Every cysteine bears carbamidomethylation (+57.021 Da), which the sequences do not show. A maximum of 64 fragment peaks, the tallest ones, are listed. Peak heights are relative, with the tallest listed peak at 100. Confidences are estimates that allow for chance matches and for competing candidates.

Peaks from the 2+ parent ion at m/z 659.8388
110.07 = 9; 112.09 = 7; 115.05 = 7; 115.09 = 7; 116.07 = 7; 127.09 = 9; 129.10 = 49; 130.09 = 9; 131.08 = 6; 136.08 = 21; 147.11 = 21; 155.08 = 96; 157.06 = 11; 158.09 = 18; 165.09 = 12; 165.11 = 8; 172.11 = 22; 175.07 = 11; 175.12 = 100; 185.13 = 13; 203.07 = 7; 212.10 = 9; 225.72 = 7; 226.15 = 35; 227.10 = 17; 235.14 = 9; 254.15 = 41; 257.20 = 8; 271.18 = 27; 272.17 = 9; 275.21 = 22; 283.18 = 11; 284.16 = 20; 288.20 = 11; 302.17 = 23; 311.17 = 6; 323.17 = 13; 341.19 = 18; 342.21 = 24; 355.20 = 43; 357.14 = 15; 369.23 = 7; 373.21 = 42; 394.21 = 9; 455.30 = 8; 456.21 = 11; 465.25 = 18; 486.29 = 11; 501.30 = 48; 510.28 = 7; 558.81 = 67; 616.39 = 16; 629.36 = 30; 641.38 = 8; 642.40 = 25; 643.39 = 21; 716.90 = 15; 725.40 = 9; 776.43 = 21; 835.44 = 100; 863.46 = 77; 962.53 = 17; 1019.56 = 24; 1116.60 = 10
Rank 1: SDPGVSFGAPEKK (confidence 99%)
Modifications: none
Molecular formula: C58H91N15O20
Monoisotopic mass: 1317.6565 Da
Intensity explained: 38%
Bond coverage: 9 of 12
Order taken from the database: S1-D2, G8-A9, P10-E11
Ion assignments:
| m/z | ion |
|---|---|
| 129.10 | y1-H2O |
| 130.09 | y1-NH3 |
| 147.11 | y1 |
| 175.07 | a2 |
| 203.07 | b2 |
| 254.15 | int PGV |
| 257.20 | y2-H2O |
| 275.21 | y2 |
| 355.20 | int PEK |
| 357.14 | b4 |
| 456.21 | b5 |
| 501.30 | y4 |
| 510.28 | y10^2 |
| 558.81 | y11^2 |
| 629.36 | y6 |
| 776.43 | y7 |
| 863.46 | y8 |
| 962.53 | y9 |
| 1019.56 | y10 |
| 1116.60 | y11 |

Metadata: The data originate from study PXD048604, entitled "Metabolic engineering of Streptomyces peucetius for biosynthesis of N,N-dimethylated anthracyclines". Sample organism: Streptomyces peucetius subsp. caesius. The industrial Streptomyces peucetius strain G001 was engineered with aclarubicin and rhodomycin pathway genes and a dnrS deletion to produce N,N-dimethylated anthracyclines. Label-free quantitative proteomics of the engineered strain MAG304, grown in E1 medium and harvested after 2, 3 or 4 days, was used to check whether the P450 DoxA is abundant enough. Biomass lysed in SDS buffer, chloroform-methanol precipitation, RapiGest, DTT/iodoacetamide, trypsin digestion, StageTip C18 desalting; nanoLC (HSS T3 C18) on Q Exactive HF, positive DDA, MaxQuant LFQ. Proteins were subjected to digestion with trypsin. The spectra come from Q Exactive HF, and fragmentation was by HCD.